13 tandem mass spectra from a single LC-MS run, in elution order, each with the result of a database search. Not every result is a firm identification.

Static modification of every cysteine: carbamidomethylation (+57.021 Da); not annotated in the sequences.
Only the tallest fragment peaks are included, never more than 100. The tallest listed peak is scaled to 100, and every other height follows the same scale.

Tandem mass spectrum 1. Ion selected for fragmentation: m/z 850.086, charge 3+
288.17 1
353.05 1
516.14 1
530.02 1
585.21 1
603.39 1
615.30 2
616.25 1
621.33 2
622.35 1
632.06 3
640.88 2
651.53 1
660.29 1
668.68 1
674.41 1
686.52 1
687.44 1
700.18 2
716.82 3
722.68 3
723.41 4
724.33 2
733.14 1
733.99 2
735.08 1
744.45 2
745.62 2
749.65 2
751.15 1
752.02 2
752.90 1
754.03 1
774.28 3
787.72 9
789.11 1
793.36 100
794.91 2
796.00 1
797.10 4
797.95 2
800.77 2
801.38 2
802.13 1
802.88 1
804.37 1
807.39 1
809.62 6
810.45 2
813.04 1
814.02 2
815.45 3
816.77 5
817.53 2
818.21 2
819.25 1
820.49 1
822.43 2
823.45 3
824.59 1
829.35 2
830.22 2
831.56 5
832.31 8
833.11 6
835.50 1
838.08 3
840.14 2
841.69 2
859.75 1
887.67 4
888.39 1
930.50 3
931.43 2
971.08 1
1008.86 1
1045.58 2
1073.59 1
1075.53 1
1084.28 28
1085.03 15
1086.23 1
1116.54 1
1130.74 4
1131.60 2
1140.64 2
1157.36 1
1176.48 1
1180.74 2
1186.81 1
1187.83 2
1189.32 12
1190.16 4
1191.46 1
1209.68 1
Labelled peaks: 774.28 is y6 | 930.50 is y8 | 1084.28 is y20 2+ | 1189.32 is y22 2+ | 793.36 is y22 3+ | 716.82 is b14 2+ | 809.62 is b16 2+ | 838.08 is b17 2+ | 887.67 is b18 2+ | 1130.74 is b22 2+ | 931.43 is y8 isotope
Ranking:
1) VAPLPEDRPAEEGAGQGVNEQDLR with an M+1 precursor, 0.99

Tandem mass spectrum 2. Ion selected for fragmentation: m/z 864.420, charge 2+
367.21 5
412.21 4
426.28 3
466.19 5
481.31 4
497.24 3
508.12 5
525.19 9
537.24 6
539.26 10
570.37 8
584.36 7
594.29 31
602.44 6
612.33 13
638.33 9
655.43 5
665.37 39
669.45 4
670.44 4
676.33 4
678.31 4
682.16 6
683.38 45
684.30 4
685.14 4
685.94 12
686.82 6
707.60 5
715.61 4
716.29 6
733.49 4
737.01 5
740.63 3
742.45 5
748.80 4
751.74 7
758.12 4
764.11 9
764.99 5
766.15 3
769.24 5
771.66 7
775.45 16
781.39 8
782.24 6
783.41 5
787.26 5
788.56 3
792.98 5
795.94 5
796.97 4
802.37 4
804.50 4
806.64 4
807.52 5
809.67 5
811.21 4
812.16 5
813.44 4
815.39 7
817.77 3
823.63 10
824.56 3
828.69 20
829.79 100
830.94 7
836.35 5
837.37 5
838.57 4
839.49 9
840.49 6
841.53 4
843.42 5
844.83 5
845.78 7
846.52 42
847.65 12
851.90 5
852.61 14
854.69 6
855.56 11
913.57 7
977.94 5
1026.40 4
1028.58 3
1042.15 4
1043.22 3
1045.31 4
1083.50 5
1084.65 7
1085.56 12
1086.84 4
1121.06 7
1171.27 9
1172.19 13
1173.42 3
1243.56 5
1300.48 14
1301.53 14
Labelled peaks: 682.16 is y6 | 769.24 is y7 | 1026.40 is y10 | 1083.50 is y11 | 1243.56 is y12 | 1300.48 is y13 | 764.11 is y15 2+ | 665.37 is y6-NH3 | 683.38 is b7-H2O | 839.49 is b9-H2O | 684.30 is b7-H2O isotope | 840.49 is b9-H2O isotope | 1301.53 is y13 isotope
Ranking:
1) VTLIGCGGVTSGEDAYK with an M+1 precursor, 0.99

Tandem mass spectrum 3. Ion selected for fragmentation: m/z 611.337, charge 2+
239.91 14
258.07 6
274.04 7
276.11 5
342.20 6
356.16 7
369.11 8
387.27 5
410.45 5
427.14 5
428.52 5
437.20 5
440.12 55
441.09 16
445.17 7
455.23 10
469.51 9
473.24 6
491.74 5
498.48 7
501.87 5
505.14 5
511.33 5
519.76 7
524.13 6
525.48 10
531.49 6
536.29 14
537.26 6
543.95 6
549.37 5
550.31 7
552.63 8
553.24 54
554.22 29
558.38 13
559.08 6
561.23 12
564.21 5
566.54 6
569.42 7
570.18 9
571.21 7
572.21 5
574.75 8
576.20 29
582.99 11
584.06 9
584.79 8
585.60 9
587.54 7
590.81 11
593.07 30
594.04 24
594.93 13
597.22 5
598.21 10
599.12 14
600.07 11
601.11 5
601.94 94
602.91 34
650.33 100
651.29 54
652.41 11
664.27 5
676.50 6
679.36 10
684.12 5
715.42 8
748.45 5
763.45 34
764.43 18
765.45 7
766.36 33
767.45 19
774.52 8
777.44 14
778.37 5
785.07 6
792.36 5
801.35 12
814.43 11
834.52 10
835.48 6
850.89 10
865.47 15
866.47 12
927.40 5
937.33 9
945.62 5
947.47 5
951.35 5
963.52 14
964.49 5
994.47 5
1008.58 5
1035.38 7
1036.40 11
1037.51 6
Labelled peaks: 387.27 is y3 | 550.31 is y4 | 679.36 is y5 | 766.36 is y6 | 865.47 is y7 | 356.16 is b5 | 455.23 is b6 | 834.52 is b9 | 947.47 is b10 | 748.45 is y6-H2O | 437.20 is b6-H2O | 601.94 is prec-H2O 2+ | 767.45 is y6 isotope | 835.48 is b9 isotope
Ranking:
1) LGGGAVSEYLVR with an M+1 precursor, 0.99

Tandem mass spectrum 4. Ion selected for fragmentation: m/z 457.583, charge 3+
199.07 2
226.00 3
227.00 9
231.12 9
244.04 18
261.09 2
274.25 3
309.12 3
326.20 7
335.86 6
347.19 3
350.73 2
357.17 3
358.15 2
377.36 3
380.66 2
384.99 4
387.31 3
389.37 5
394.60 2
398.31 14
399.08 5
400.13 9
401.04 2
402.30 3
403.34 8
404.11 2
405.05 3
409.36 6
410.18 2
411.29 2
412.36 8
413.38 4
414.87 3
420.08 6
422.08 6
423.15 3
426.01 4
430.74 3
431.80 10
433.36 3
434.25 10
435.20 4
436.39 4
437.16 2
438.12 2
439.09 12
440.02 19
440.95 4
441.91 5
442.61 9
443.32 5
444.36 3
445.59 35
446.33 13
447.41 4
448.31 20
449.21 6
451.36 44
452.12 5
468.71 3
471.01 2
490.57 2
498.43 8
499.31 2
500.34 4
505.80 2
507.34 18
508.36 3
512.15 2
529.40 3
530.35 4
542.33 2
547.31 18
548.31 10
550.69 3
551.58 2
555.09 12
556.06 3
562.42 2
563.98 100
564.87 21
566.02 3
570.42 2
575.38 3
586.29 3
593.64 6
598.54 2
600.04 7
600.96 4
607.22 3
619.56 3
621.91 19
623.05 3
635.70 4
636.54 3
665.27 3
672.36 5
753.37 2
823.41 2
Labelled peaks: 434.25 is y4 | 547.31 is y5 | 442.61 is y8 2+ | 507.34 is y9 2+ | 563.98 is y10 2+ | 244.04 is b2 | 357.17 is b3 | 823.41 is b7 | 412.36 is b7 2+ | 227.00 is b2-NH3 | 403.34 is b7-H2O 2+ | 451.36 is prec-H2O 3+
Ranking:
1) DQLEHSLLSSIK with an M+1 precursor, 0.99

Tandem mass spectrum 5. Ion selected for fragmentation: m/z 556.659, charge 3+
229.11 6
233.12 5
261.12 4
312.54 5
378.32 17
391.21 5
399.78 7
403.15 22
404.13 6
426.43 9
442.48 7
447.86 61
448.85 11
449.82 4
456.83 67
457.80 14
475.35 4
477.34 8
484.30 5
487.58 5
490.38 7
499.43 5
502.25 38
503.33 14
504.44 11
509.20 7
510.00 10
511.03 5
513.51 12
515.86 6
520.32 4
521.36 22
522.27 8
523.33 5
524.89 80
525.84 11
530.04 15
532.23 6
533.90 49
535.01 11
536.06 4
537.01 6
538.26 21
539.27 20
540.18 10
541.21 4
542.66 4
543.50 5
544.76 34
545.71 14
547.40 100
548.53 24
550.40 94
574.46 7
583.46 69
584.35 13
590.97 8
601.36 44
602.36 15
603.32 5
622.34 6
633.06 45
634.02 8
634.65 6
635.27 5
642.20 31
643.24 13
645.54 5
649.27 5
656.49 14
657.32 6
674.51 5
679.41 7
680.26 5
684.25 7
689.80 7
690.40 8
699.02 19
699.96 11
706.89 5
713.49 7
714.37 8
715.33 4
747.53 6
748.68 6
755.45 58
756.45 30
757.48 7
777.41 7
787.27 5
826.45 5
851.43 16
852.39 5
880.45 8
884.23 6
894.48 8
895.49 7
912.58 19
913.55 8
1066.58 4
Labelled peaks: 403.15 is y3 | 502.25 is y4 | 601.36 is y5 | 714.37 is y6 | 912.58 is y8 | 456.83 is y8 2+ | 513.51 is y9 2+ | 642.20 is b6 | 755.45 is b7 | 378.32 is b7 2+ | 477.34 is b9 2+ | 1066.58 is b10 | 533.90 is b10 2+ | 583.46 is b11 2+ | 633.06 is b12 2+ | 690.40 is b13 2+ | 484.30 is y4-H2O | 524.89 is b10-H2O 2+ | 550.40 is prec-H2O 3+ | 404.13 is y3 isotope | 503.33 is y4 isotope | 602.36 is y5 isotope | 643.24 is b6 isotope | 715.33 is y6 isotope | 756.45 is b7 isotope | 913.55 is y8 isotope
Ranking:
1) RGDVTILPTLVVNNR with an M+1 precursor, 0.99

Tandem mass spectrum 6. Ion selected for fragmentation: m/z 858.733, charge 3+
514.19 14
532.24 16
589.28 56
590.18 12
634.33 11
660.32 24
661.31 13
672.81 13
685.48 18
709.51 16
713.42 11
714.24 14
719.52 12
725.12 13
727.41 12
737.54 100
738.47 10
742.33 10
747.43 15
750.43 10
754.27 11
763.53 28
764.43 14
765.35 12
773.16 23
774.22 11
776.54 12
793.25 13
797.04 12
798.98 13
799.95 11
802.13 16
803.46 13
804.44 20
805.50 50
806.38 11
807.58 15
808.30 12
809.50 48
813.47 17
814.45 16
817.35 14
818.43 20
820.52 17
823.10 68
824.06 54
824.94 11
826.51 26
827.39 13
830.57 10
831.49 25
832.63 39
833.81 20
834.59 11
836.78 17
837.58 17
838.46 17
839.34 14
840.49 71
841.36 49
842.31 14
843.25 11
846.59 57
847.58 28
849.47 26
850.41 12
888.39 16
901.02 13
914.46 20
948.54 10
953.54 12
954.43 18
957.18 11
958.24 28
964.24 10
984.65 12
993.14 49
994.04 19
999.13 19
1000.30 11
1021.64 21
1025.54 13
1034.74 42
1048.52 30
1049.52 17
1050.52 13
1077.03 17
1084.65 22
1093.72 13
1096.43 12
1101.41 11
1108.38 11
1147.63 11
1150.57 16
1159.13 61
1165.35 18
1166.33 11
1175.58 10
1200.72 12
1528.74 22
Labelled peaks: 532.24 is y6 | 589.28 is y7 | 660.32 is y8 | 888.39 is y10 | 1048.52 is y11 | 1147.63 is y12 | 813.47 is b7 | 763.53 is b14 2+ | 901.02 is b16 2+ | 993.14 is b18 2+ | 1021.64 is b19 2+ | 1093.72 is b21 2+ | 1150.57 is b23 2+ | 590.18 is y7 isotope | 661.31 is y8 isotope | 1049.52 is y11 isotope
Ranking:
1) KPACDIQGPWASDVCDLAGGSGGVR with an M+1 precursor, 0.98

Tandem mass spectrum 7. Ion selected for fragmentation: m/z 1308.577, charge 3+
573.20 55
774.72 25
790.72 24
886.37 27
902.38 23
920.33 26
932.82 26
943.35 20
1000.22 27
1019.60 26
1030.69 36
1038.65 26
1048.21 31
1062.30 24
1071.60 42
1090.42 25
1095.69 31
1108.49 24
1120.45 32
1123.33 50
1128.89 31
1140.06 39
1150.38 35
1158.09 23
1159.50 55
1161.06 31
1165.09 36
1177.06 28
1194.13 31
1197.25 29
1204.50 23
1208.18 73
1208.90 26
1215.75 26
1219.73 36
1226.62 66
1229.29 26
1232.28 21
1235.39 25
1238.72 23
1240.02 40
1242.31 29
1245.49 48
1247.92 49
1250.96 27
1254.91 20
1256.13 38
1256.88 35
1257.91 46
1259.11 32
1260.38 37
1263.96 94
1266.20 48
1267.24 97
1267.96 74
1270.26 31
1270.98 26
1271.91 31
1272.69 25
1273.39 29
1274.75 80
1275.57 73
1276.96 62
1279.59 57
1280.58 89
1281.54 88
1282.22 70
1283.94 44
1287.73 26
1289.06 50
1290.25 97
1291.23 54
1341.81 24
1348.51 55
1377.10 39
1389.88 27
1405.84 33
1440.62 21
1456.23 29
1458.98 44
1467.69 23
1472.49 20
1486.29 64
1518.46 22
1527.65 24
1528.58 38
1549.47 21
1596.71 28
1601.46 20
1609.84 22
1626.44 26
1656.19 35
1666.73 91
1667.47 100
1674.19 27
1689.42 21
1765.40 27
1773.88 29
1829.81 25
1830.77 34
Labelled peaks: 573.20 is y5 | 902.38 is y8 | 1348.51 is y12 | 1128.89 is y20 2+ | 1341.81 is y24 2+ | 1377.10 is y25 2+ | 1405.84 is y26 2+ | 1527.65 is y28 2+ | 1467.69 is b15 | 1666.73 is b17 | 1829.81 is b18 | 1123.33 is b22 2+ | 1287.73 is b25 2+ | 1830.77 is b18 isotope
Ranking:
1) AAAYSLGAYDEGANLQAYSDNVESLDSDENSQPEATR with an M+2 precursor, 0.85

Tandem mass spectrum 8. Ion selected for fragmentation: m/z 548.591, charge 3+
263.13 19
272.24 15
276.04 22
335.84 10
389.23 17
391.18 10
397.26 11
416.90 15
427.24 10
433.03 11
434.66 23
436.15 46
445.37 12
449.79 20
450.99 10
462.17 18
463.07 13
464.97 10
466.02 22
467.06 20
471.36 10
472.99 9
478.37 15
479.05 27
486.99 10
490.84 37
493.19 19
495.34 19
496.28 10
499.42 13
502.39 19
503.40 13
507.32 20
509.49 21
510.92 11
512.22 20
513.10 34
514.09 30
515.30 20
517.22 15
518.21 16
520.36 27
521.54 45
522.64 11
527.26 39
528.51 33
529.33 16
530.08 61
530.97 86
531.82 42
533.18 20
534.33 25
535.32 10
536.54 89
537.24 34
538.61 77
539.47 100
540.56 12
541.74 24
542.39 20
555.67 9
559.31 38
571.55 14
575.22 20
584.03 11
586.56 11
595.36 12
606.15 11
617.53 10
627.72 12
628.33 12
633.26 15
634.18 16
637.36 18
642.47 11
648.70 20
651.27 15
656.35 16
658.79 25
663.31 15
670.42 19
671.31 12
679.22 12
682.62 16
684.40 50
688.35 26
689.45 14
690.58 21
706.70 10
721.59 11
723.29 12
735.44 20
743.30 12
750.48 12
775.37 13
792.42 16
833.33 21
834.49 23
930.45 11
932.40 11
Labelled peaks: no assignments
Ranking: no peptide assigned

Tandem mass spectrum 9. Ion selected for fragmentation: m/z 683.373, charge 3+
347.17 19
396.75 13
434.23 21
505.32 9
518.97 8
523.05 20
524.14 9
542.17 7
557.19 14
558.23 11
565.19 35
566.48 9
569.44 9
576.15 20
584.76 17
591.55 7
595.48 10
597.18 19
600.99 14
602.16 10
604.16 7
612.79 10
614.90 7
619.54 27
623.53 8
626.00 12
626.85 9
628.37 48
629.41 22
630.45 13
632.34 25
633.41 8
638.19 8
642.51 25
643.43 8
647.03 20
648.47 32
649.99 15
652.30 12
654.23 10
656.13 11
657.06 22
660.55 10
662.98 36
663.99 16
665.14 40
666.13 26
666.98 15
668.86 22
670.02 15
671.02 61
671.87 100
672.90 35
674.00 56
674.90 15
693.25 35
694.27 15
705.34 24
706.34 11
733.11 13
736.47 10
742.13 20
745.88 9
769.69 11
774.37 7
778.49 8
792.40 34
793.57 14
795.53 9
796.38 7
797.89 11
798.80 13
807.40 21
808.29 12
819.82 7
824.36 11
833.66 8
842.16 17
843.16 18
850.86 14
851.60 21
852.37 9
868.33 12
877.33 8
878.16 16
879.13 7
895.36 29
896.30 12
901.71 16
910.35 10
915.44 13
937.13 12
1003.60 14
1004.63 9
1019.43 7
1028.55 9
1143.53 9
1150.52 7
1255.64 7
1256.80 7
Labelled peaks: 347.17 is y3 | 434.23 is y4 | 565.19 is y5 | 693.25 is y6 | 792.40 is y7 | 1019.43 is y9 | 623.53 is y11 2+ | 671.87 is y12 2+ | 745.88 is y13 2+ | 705.34 is b6 | 915.44 is b8 | 1028.55 is b9 | 1255.64 is b11 | 628.37 is b11 2+ | 742.13 is b13 2+ | 807.40 is b14 2+ | 937.13 is b17 2+ | 662.98 is y12-H2O 2+ | 694.27 is y6 isotope | 706.34 is b6 isotope | 793.57 is y7 isotope | 1256.80 is b11 isotope
Ranking:
1) LNTQTFPILNIVQMSATR with an M+1 precursor, 0.99

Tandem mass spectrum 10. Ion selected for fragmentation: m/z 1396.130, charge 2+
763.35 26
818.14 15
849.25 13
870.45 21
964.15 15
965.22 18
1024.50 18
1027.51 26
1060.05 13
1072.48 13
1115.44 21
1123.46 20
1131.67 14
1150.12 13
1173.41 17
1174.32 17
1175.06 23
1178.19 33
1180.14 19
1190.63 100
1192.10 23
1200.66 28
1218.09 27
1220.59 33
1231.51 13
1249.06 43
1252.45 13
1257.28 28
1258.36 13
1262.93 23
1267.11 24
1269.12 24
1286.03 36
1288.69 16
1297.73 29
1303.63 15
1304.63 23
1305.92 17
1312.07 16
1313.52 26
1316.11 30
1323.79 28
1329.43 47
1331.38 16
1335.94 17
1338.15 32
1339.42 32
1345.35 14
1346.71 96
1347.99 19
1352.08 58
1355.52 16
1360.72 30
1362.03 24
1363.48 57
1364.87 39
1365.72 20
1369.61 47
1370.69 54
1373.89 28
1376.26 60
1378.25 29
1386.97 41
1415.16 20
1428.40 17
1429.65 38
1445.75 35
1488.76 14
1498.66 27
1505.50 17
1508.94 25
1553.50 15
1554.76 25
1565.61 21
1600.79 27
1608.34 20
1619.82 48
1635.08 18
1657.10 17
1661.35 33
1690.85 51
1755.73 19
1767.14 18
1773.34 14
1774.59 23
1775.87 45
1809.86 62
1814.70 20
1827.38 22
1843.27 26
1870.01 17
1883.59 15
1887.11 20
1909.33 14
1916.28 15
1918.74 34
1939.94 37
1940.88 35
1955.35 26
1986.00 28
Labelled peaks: 763.35 is y6 | 1027.51 is y8 | 1190.63 is y9 | 1346.71 is y11 | 1445.75 is y12 | 1939.94 is y16 | 1600.79 is b15 | 1386.97 is prec-H2O 2+ | 1940.88 is y16 isotope
Ranking:
1) QGDTSYAQMFTDVGVYYTPACIFR with an M+1 precursor, 0.55

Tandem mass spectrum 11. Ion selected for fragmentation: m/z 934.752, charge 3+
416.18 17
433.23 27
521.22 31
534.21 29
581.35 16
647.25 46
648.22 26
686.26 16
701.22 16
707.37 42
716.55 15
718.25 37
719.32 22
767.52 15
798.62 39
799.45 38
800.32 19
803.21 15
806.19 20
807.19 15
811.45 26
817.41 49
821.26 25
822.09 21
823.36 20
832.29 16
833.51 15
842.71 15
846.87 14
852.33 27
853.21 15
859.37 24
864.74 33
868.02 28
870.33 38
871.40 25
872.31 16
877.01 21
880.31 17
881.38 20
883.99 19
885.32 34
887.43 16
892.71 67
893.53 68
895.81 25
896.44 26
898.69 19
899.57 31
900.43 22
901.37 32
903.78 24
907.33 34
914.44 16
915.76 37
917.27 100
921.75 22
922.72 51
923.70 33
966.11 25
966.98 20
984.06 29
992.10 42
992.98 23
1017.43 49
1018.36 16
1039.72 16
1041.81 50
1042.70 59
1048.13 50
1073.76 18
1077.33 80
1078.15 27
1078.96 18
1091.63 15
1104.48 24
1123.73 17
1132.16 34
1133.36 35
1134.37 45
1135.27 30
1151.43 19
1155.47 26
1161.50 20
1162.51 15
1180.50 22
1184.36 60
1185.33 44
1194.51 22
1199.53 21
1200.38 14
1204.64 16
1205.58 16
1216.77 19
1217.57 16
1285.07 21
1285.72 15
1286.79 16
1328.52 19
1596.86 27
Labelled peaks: 521.22 is y4 | 707.37 is y6 | 870.33 is y7 | 1017.43 is y8 | 1180.50 is y9 | 885.32 is y14 2+ | 832.29 is b8 | 1161.50 is b11 | 647.25 is b12 2+ | 811.45 is b15 2+ | 892.71 is b16 2+ | 1048.13 is b18 2+ | 1091.63 is b19 2+ | 852.33 is y7-H2O | 883.99 is b16-H2O 2+ | 1132.16 is b20-H2O 2+ | 853.21 is y7-H2O isotope | 871.40 is y7 isotope | 1018.36 is y8 isotope | 1162.51 is b11 isotope
Ranking:
1) SPDALNSFISEMSNQYFYSVDMQK with an M+1 precursor, 0.85

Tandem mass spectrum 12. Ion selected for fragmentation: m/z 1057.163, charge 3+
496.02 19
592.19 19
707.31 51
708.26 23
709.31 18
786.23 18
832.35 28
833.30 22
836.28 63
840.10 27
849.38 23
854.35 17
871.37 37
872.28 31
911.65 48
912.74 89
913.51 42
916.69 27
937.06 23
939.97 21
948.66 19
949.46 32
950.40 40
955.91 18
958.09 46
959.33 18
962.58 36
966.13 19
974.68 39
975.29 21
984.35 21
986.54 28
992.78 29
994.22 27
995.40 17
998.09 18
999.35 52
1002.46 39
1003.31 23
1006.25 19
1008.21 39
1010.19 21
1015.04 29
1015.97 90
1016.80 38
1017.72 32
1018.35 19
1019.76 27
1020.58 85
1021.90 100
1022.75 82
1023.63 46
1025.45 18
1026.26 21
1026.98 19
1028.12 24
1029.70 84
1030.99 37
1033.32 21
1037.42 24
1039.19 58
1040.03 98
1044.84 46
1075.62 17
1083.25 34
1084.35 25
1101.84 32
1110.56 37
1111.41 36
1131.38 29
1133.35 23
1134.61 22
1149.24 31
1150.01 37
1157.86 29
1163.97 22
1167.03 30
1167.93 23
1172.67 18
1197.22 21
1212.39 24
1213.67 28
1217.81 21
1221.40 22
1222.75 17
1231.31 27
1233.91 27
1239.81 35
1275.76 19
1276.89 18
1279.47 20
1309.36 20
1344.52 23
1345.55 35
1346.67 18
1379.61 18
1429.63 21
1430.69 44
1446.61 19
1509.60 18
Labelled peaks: 592.19 is y5 | 707.31 is y6 | 836.28 is y7 | 949.46 is y8 | 832.35 is y14 2+ | 912.74 is y15 2+ | 1019.76 is y17 2+ | 1149.24 is y20 2+ | 1275.76 is y23 2+ | 871.37 is b8 | 1002.46 is b9 | 1344.52 is b13 | 1429.63 is b26 2+ | 854.35 is b8-NH3 | 984.35 is b9-H2O | 1231.31 is b22 2+ or b12 | 708.26 is y6 isotope | 1003.31 is b9 isotope
Ranking:
1) LCDNDPGVMGATLCPLYDLILEDPNAYK with an M+2 precursor, 0.65
2) LCDN[Deamidated]DPGVMGATLCPLYDLILEDPNAYK with an M+1 precursor, 0.25
Either deamidation, or the instrument picked a heavier isotope.

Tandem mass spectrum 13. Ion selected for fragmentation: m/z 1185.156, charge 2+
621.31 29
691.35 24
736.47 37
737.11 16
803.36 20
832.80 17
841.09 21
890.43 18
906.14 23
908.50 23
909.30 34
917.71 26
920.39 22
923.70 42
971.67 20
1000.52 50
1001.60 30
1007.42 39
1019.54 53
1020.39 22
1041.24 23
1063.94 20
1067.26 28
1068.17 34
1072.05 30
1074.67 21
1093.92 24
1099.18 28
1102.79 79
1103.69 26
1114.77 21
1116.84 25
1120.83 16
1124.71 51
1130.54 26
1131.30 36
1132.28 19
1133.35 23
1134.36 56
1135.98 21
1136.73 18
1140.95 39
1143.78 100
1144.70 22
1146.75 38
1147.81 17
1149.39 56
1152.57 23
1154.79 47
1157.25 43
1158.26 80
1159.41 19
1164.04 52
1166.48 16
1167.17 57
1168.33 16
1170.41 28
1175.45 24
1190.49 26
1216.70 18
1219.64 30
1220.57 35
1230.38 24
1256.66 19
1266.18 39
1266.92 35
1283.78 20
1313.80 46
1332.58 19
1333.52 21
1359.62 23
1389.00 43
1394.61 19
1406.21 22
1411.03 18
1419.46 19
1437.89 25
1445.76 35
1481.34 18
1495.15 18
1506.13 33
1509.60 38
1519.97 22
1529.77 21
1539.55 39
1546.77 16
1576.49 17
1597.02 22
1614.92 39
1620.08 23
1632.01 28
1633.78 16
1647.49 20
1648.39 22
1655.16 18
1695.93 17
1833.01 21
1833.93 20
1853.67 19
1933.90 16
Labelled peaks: 621.31 is y5 | 736.47 is y6 | 1019.54 is y9 | 1219.64 is y11 | 1445.76 is y13 | 1546.77 is y14 | 1833.01 is y17 | 1072.05 is y20 2+ | 923.70 is b9 | 1020.39 is y9 isotope | 1833.93 is y17 isotope
Ranking:
1) EPPLVTANTILSILAVDYPVDK with an M+1 precursor, 0.95

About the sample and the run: Protein cleavage by trypsin. Fragmentation method: CID. Expect fragment mass errors of up to 0.5 m/z.